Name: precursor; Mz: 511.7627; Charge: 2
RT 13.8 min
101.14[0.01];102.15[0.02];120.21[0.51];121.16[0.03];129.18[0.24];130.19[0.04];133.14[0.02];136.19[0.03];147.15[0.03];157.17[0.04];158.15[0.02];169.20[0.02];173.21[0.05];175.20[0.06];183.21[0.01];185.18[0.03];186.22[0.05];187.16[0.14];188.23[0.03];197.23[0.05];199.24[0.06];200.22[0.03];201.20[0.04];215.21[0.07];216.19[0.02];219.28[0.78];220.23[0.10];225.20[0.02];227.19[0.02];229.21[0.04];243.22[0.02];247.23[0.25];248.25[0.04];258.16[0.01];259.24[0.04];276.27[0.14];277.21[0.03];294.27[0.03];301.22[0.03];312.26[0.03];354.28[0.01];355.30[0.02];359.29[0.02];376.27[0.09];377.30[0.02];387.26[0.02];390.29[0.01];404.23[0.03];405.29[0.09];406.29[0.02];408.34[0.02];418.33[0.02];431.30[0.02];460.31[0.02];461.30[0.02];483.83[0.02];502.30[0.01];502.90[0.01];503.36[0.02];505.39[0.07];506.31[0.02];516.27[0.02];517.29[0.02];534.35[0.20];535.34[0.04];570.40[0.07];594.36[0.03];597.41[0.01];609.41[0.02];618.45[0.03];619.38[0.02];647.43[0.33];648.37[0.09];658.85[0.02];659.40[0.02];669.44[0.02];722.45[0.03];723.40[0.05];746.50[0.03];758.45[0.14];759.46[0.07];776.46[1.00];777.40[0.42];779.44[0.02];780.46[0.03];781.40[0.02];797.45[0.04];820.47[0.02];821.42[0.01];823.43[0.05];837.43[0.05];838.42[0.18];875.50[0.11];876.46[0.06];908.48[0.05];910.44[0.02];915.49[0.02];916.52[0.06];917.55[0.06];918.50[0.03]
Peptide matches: {"FVEIEETR": 0.99}
Chemical formula: C45H71N11O16; Error: +2.8 ppm; Backbone bonds with an ion: 7 of 7; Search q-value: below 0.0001; Protein match: FeS assembly protein SufD (Nmar_0496, A9A1A6); Precursor neutral mass: 1021.511 Da
Fragment annotation: 175.20 (y_1), 276.27 (y_2), 405.29 (y_3), 534.35 (y_4), 647.43 (y_5), 776.46 (y_6), 875.50 (y_7), 247.23 (b_2), 376.27 (b_3), 618.45 (b_5), 157.17 (y_1-H2O), 516.27 (y_4-H2O), 758.45 (y_6-H2O), 229.21 (b_2-H2O), 219.28 (a_2), 377.30 (b_3 M+1), 406.29 (y_3 M+1), 535.34 (y_4 M+1), 648.37 (y_5 M+1), 777.40 (y_6 M+1), 876.46 (y_7 M+1)

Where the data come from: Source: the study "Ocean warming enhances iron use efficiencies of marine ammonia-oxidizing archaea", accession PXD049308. The sample analysed here came from Nitrosopumilus maritimus SCM1. Conditions of this sample: strain: SCM1; material: whole cells; medium: trace metal clean medium with 1 mM ammonia. Digestion enzyme: trypsin. Mass spectrometer used: Orbitrap Fusion. The fragment scans are low resolution (about ±0.5 m/z).